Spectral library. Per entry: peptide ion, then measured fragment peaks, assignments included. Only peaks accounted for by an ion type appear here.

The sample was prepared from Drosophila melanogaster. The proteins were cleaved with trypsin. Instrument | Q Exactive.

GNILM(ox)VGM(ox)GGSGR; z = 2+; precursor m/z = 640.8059
155.045 | 7 [b2-NH3+]
172.072 | 73 [b2+]
175.119 | 10 [y1+]
257.161 | 26 [a3+]
285.155 | 45 [b3+]
433.212 | 13 [y5+]
573.275 | 47 [y7-CH4SO+]
580.246 | 7 [y6+]
637.273 | 100 [y7+]
736.336 | 50 [y8+]
819.373 | 72 [y9-CH4SO+]
883.373 | 51 [y9+]
932.463 | 35 [y10-CH4SO+]
Confidence in the match: 0.99

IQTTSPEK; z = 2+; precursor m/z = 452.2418
102.055 | 2 [Imm-E]
129.103 | 12 [y1-H2O+]
130.087 | 6 [y1-NH3+]
147.113 | 13 [y1+]
185.093 | 3 [int. SP]
199.108 | 3 [int. PE-CO]
214.155 | 4 [a2+]
225.123 | 16 [b2-NH3+]
227.104 | 6 [int. PE]
242.150 | 26 [b2+]
276.157 | 3 [y2+]
373.208 | 68 [y3+]
386.696 | 17 [y7-H2O++]
460.239 | 24 [y4+]
662.337 | 100 [y6+]
772.388 | 6 [y7-H2O+]
773.376 | 37 [y7-NH3+]
790.396 | 25 [y7+]
Confidence in the match: 0.99